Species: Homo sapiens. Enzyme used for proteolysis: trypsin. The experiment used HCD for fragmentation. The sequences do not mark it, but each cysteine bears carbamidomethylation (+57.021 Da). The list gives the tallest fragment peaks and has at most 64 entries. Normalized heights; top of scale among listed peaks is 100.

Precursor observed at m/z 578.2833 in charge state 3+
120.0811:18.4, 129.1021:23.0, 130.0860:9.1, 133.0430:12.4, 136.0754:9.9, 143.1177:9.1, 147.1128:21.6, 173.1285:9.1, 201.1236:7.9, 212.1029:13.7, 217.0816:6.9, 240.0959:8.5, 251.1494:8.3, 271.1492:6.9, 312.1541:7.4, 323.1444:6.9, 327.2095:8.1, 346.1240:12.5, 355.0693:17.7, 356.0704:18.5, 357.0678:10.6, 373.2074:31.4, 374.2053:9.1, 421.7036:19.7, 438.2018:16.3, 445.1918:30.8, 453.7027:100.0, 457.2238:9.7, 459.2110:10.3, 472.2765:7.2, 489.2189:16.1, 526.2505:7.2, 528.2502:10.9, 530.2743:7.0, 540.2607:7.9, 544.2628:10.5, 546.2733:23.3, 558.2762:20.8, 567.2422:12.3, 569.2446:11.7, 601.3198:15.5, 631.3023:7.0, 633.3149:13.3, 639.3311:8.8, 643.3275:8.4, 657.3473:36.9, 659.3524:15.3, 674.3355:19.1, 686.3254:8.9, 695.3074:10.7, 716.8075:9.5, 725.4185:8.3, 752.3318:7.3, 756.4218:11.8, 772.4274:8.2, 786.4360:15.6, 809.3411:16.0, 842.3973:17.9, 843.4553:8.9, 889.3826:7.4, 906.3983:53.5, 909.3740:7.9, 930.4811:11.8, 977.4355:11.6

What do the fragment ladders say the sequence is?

The precursor has m/z 578.2833 and charge 3+, which gives a neutral mass of 1731.828 Da.

y series | from C-terminus | start H2O + H+ (19.018):
y1 147.1128: +128.0950 = K
y ion 438.2018: +291.0890 = a gap consistent with C(+57.02) + M
y ion 567.2422: +129.0404 = E
y ion 695.3074: +128.0652 = Q
y ion 809.3411: +114.0337 = N
y ion 906.3983: +97.0572 = P
y ion 977.4355: +71.0372 = A
Last y ion to MH+: 755.40 = an unread stretch

b ladder, starting at 1.007 for a proton, read from the N-terminus:
b2 201.1236: +200.1163 = a gap consistent with L/I + S, or T + V
b4 459.2110: +258.0874 = a mass that would fit E + E
b5 558.2762: +99.0652 = V
b6 657.3473: +99.0711 = V
b7 756.4218: +99.0745 = V

Combined: <gap 200.1163><gap 258.0874>VVVAPNQE<gap 291.0890>K. These steps give only the mass of each gap.

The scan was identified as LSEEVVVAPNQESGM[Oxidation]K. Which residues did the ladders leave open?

LS accounts for the 200.1163 gap (calc. 200.116).
EE accounts for the 258.0874 gap (calc. 258.085).
SGM[Oxidation] accounts for the 291.0890 gap (calc. 291.089).
Whole peptide: calculated 1731.835 Da, measured 1731.828.

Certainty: 0.99
Peak labels: y1 147.1128, y4 438.2018, y5 567.2422, y6 695.3074, y7 809.3411, y8 906.3983, y8++ 453.7027, y9 977.4355, y9++ 489.2189, b2 201.1236, b4 459.2110, b5 558.2762, b6 657.3473, b7 756.4218, y1-H2O 129.1021, y1-NH3 130.0860, y4-CH4SO 374.2053, y6-CH4SO 631.3023, y8-CH4SO 842.3973, y8-NH3 889.3826, y8-CH4SO++ 421.7036, y8-NH3++ 445.1918, y9-CH4SO++ 457.2238, b3-H2O 312.1541, b5-H2O 540.2607, b6-H2O 639.3311, a2 173.1285, PN internal 212.1029, SE internal 217.0816, SEE internal 346.1240